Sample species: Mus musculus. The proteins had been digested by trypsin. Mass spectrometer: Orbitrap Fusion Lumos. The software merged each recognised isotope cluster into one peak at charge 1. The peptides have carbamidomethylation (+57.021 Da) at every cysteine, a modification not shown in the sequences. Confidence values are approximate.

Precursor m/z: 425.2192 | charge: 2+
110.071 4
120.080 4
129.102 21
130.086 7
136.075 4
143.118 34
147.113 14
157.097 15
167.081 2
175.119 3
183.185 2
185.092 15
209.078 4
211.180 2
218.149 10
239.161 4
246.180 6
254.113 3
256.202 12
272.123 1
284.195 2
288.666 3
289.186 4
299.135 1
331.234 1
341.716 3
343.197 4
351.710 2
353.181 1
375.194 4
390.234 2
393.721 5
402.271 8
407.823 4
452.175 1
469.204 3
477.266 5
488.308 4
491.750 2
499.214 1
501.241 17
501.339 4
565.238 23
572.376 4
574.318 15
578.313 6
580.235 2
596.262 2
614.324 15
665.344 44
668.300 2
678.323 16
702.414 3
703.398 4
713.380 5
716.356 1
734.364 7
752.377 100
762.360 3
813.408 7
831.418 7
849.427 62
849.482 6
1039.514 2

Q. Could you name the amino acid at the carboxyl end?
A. K (lysine).

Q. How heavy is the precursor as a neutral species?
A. 848.424 Da, found by subtracting 1.00728 from the m/z and multiplying the difference by 2.

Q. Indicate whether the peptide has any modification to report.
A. No reportable modification.

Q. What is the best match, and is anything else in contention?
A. PSSTSTAAK, 0.99

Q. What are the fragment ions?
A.
m/z 129.10: y(1)-H2O
m/z 130.09: y(1)-NH3
m/z 147.11: y(1)
m/z 157.10: a(2)
m/z 167.08: b(2)-H2O
m/z 185.09: b(2)
m/z 218.15: y(2)
m/z 254.11: b(3)-H2O
m/z 272.12: b(3)
m/z 289.19: y(3)
m/z 390.23: y(4)
m/z 477.27: y(5)
m/z 578.31: y(6)
m/z 665.34: y(7)
m/z 734.36: y(8)-H2O
m/z 752.38: y(8)
m/z 849.43: precursor